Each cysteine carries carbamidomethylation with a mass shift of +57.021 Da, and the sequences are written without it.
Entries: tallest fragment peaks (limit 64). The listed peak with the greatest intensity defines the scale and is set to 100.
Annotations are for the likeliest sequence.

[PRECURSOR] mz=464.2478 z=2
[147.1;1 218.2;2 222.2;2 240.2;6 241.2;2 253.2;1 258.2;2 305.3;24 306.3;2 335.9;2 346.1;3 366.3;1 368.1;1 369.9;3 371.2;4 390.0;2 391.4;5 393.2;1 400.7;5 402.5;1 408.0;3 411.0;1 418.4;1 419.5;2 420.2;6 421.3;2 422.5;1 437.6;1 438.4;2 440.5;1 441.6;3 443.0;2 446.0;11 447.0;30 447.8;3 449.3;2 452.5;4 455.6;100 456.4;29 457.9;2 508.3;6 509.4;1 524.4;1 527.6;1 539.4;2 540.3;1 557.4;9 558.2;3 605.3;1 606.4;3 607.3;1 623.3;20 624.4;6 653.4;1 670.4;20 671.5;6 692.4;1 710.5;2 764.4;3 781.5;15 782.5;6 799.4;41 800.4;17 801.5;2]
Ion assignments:
218.2  y2
240.2  b2-H2O
305.3  y3
335.9  y6++
371.2  b3
420.2  y4
421.3  y4 13C
455.6  precursor-H2O++
508.3  b4
509.4  b4 13C
539.4  y5-H2O
557.4  y5
558.2  y5 13C
606.4  b5-NH3
607.3  b5-NH3 13C
623.3  b5
624.4  b5 13C
670.4  y6
671.5  y6 13C
710.5  b6
764.4  b7-NH3
781.5  b7
799.4  y7
800.4  y7 13C
Call: KEIHDSAK, probability 99%
Formula: C39H66N12O14
Theoretical neutral mass: 926.4821 Da
Intensity explained: 68%
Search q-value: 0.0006
Protein's organism: Mycobacterium tuberculosis
Residues the ladder does not order: none

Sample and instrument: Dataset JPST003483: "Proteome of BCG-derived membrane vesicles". The sample is from Mycobacterium tuberculosis variant bovis BCG. Recorded for this sample: strain: BCG; material: membrane vesicles; extract: SDS-PAGE in-gel tryptic digest. enzyme=trypsin. What were the spectra measured on? LTQ Orbitrap Velos Pro. Expect fragment mass errors of up to 0.5 m/z.